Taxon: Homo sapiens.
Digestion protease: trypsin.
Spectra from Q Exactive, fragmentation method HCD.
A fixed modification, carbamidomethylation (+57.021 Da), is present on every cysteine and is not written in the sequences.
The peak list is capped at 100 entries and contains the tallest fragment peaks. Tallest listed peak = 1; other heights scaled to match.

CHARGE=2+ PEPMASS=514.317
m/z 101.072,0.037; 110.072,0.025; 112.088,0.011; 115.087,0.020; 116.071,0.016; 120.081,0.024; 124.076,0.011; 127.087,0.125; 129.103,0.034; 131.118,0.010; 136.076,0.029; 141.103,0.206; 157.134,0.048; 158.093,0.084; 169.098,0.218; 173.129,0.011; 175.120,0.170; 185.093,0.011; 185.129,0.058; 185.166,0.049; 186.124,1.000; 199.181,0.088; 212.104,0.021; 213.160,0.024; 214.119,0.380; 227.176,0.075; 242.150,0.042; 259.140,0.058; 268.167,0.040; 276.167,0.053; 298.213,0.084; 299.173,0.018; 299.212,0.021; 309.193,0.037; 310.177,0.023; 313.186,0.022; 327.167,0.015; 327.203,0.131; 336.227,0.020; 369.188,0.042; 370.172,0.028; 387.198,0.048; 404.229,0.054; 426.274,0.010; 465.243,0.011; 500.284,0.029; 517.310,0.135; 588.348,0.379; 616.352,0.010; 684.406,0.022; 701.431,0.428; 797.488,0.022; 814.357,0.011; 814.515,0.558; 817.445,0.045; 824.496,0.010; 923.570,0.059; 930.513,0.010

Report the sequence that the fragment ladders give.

A precursor at m/z 514.317 with charge 2+ means a neutral mass of 1026.619 Da.

Beginning at water plus a proton (19.018), read the y ions from the C-terminus:
y1 175.120: +156.102 = R
y2 276.167: +101.047 = T
y3 404.229: +128.062 = Q
y4 517.310: +113.081 = L/I
y5 588.348: +71.038 = A
y6 701.431: +113.083 = L/I
y7 814.515: +113.084 = L/I
Mass difference, last y ion to MH+: 213.11 = possibly G + R, or N + V

b ions read from the N-terminal end; the starting point is a proton (1.007):
b2 214.119: +213.112 = possibly G + R, or N + V
b3 327.203: +113.084 = L/I

Combined: <gap 213.112>LLALQTR. These steps give only the mass of each gap. I and L are not distinguished.

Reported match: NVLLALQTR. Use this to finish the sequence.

Gap 213.112 -> NV (213.111)
Whole peptide: calculated 1026.619 Da, measured 1026.619.

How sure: 99%
Peak assignments: Q immonium (101.07) | R-NH3 immonium (112.09) | LA-CO internal (157.13) | y1-NH3 (158.09) | y1 (175.12) | LA internal (185.13) | VL-CO internal (185.17) | a2 (186.12) | LL-CO internal (199.18) | VL internal (213.16) | b2 (214.12) | LL internal (227.18) | LQ internal (242.15) | y2-NH3 (259.14) | y2 (276.17) | LLA internal (298.21) | a3 (299.21) | b3-H2O (309.19) | b3-NH3 (310.18) | ALQ internal (313.19) | b3 (327.20) | y3-NH3 (387.20) | y3 (404.23) | LALQ internal (426.27) | y4-NH3 (500.28) | y4 (517.31) | y5 (588.35) | y6-NH3 (684.41) | y6 (701.43) | y7-NH3 (797.49) | y7 (814.52)